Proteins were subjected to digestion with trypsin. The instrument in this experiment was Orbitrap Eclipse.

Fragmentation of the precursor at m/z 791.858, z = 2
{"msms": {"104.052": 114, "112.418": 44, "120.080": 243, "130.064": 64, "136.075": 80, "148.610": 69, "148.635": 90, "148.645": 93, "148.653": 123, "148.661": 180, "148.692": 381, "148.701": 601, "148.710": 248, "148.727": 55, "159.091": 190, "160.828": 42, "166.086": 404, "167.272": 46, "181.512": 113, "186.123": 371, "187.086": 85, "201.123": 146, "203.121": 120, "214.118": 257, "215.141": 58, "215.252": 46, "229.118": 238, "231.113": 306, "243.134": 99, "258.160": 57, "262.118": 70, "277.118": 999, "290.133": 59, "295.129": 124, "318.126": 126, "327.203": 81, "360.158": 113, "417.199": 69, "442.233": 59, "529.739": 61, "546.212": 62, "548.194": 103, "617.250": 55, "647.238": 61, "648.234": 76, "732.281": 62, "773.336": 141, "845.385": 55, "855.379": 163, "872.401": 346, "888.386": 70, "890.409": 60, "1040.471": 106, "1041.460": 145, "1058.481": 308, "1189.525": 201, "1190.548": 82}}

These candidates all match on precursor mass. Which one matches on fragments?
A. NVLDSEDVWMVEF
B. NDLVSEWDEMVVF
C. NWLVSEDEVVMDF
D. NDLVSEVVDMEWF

It's A: NVLDSEDVWMVEF.

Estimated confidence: 0.99
Peak identities: {"y1": 166.086, "y2": 295.129, "b2": 214.118, "b3": 327.203, "b4": 442.233, "b7": 773.336, "b8": 872.401, "b9": 1058.481, "b10": 1189.525, "y2-H2O": 277.118, "b8-NH3": 855.379, "b9-H2O": 1040.471, "b9-NH3": 1041.460, "a2": 186.123, "internal-LD-CO": 201.123, "internal-LD": 229.118, "internal-WM-CO": 290.133, "internal-WM": 318.126, "internal-MVE": 360.158, "internal-VWM": 417.199, "immonium M": 104.052, "immonium F": 120.080, "immonium W": 159.091}